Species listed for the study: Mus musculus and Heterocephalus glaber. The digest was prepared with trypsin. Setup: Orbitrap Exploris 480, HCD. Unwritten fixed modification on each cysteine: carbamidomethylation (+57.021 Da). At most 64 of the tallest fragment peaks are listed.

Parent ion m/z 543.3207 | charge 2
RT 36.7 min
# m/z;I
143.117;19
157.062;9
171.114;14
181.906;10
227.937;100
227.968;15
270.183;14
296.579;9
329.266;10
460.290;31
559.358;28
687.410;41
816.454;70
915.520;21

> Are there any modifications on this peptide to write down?
No, there is none to report.

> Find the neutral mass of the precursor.
It comes to 1084.627 Da, via (m/z − 1.00728) × 2.

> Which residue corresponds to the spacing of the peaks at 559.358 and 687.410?
Delta = 128.052; match: glutamine (Q) (residue mass 128.059).

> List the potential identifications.
GLVEQVAITR
Reliability: 0.99
Alternative assignments: none

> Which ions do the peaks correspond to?
143.12 a2, 171.11 b2, 270.18 b3, 460.29 y4, 559.36 y5, 687.41 y6, 816.45 y7, 915.52 y8